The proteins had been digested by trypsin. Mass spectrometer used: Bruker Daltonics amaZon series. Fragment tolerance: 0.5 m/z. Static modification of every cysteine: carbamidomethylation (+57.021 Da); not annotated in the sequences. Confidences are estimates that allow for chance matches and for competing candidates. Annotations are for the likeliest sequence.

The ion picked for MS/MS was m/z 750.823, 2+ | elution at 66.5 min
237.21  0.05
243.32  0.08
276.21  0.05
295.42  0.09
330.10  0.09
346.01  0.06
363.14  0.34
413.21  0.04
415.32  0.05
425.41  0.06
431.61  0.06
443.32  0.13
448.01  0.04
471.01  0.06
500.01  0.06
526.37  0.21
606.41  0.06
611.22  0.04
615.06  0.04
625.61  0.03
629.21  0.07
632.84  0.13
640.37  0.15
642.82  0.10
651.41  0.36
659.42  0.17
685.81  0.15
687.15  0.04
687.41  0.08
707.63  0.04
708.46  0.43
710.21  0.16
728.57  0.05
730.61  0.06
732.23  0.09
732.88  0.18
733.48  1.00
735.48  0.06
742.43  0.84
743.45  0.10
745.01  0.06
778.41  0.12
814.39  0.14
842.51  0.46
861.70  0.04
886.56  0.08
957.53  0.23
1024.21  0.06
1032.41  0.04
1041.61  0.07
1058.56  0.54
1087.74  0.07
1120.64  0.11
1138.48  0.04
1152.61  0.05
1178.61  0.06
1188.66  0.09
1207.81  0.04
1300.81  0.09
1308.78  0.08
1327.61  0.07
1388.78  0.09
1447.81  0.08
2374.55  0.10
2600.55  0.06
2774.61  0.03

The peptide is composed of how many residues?
13 residues long.

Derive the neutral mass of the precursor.
1499.631 Da, from (m/z − 1.00728) × 2.

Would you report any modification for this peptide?
Modifications to report: none.

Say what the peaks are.
276.21 (y2); 363.14 (y3); 415.32 (a4); 425.41 (b4-H2O); 443.32 (b4); 526.37 (y4 or b5-H2O); 640.37 (y5); 659.42 (b6); 728.57 (b7-H2O); 842.51 (y7); 957.53 (y8); 1041.61 (y9-NH3); 1058.56 (y9); 1120.64 (b10-H2O); 1138.48 (b10); 1300.81 (y11); 1308.78 (b12-H2O)

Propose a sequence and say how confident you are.
ISLETDSDNYSTR
Certainty: 99%

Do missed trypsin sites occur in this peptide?
Missed cleavages: none.

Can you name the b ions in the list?
b4, b6 and b10.

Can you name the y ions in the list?
y2, y3, y5, y7, y8, y9 and y11.